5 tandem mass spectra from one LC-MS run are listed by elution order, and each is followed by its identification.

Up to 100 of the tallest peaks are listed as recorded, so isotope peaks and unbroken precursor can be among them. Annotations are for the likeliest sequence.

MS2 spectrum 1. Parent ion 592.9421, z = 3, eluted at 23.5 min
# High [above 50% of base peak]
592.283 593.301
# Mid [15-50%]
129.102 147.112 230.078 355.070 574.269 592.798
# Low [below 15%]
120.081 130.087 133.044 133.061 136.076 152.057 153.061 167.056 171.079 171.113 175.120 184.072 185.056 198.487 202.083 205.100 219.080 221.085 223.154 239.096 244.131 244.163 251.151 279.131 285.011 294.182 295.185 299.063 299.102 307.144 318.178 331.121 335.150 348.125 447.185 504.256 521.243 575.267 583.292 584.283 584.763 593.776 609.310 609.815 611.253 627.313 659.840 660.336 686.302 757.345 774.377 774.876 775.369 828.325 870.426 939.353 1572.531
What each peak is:
mz,ion
147.11,y1+
318.18,y3+
686.30,y6+
757.35,y7+
870.43,y8+
504.26,y9++
609.31,y11++
659.84,y12++
774.38,y15++
230.08,b2+
129.10,y1-H2O+
130.09,y1-NH3+
244.13,y2-NH3+
335.15,y6-NH3++
202.08,a2+
133.04,C(cam) immonium
609.82,y11++ isotope
660.34,y12++ isotope
774.88,y15++ isotope
Sequence: NDGGDTPLHLAC[Carbamidomethyl]AHGNK [99%]
Error: +2.0 ppm

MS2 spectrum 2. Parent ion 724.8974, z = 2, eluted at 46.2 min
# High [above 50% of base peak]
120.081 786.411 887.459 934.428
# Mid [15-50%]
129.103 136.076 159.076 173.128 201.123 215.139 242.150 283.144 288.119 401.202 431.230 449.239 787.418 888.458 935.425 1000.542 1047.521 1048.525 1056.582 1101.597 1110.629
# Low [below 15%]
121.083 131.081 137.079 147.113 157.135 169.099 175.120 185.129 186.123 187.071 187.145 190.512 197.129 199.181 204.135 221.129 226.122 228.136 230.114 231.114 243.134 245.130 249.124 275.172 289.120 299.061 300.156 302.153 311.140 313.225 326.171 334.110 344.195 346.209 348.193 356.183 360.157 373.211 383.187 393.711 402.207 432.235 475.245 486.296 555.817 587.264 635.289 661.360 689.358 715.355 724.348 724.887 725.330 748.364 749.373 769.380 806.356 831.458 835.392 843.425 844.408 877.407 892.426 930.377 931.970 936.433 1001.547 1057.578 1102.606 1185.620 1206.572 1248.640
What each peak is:
mz,ion
175.12,y1+
689.36,y6+
786.41,y7+
393.71,y7++
887.46,y8+
1000.54,y9+
1101.60,y10+
201.12,b2+
348.19,b3+
449.24,b4+
769.38,y7-NH3+
431.23,b4-H2O+
173.13,a2+
724.89,p++
120.08,F immonium
121.08,F immonium isotope
432.24,b4-H2O+ isotope
787.42,y7+ isotope
888.46,y8+ isotope
1001.55,y9+ isotope
1102.61,y10+ isotope
Sequence: SIFTITPGSEQIR [99%]
Error: +9.1 ppm

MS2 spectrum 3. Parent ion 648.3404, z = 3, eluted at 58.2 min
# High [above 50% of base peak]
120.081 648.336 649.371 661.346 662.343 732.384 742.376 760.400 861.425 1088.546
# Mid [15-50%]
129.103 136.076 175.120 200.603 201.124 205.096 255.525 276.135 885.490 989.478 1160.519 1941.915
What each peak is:
mz,ion
175.12,y1+
661.35,y6+
732.38,y7+
861.43,y8+
989.48,y9+
1088.55,y10+
201.12,b2+
742.38,b8+
648.34,p+++
662.34,y6+ isotope
Sequence: ISGADINAIVQEAGMQAVR [90%]
Error: +2.7 ppm

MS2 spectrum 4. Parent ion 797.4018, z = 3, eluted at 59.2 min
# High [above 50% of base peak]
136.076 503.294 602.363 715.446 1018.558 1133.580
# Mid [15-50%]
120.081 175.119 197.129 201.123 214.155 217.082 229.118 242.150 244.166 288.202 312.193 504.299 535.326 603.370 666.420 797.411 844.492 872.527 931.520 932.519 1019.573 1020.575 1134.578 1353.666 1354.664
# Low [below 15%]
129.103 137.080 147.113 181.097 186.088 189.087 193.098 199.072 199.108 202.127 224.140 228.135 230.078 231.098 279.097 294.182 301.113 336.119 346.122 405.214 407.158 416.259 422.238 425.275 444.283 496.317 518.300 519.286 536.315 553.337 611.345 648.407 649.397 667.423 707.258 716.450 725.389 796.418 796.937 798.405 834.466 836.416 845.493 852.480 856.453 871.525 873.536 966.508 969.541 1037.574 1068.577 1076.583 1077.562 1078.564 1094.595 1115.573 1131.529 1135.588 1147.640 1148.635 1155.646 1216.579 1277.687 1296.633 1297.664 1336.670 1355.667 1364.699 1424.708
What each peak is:
mz,ion
175.12,y1+
288.20,y2+
416.26,y3+
503.29,y4+
602.36,y5+
715.45,y6+
844.49,y7+
931.52,y8+
1018.56,y9+
1133.58,y10+
1296.63,y11+
1353.67,y12+
1424.71,y13+
242.15,b2+
553.34,b5+
666.42,b6+
852.48,b8+
966.51,b9+
1037.57,b10+
1094.60,b11+
1115.57,y10-H2O+
224.14,b2-H2O+
422.24,b4-H2O+
535.33,b5-H2O+
536.32,b5-NH3+
648.41,b6-H2O+
649.40,b6-NH3+
834.47,b8-H2O+
1076.58,b11-H2O+
1077.56,b11-NH3+
214.16,a2+
797.41,p+++
181.10,int(PT-H2O)
186.09,int(NA)
189.09,int(SE-CO)
199.07,int(SE-H2O)
199.11,int(PT)
217.08,int(SE)
230.08,int(DN)
279.10,int(YD)
294.18,int(LPT-H2O)
301.11,int(ADN)
312.19,int(LPT)
336.12,int(GYD)
407.16,int(AGYD)
425.28,int(LPTI)
496.32,int(PTIIA)
136.08,Y immonium
137.08,Y immonium isotope
504.30,y4+ isotope
603.37,y5+ isotope
667.42,b6+ isotope
716.45,y6+ isotope
845.49,y7+ isotope
932.52,y8+ isotope
1078.56,b11-NH3+ isotope
1134.58,y10+ isotope
1135.59,y10+ 2nd isotope
1354.66,y12+ isotope
1355.67,y12+ 2nd isotope
Sequence: QLPTIIADNAGYDSSELVSQLR [90%]
Error: -12.1 ppm

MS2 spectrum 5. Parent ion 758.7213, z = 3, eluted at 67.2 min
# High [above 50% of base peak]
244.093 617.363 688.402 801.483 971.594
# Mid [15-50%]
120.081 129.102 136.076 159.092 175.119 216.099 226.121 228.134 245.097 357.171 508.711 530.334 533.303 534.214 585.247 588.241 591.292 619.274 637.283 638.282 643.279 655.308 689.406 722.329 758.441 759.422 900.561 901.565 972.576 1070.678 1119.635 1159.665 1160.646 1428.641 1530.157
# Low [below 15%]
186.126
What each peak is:
mz,ion
175.12,y1+
530.33,y4+
617.36,y5+
688.40,y6+
801.48,y7+
900.56,y8+
971.59,y9+
1070.68,y10+
228.13,b2+
216.10,int(QD-CO)
244.09,int(QD)
245.10,int(QD) isotope
689.41,y6+ isotope
901.57,y8+ isotope
Sequence: VQDDEVGDGTTSVAVLASELLR [90%]
Error: +1.5 ppm

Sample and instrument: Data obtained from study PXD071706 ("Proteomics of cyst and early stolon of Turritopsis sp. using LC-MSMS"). Sample conditions: organism: Turritopsis sp; material: early stolon; treatment: mechanical injury. Proteins were subjected to digestion with trypsin. Fragment spectra were generated by HCD and measured on LTQ Orbitrap.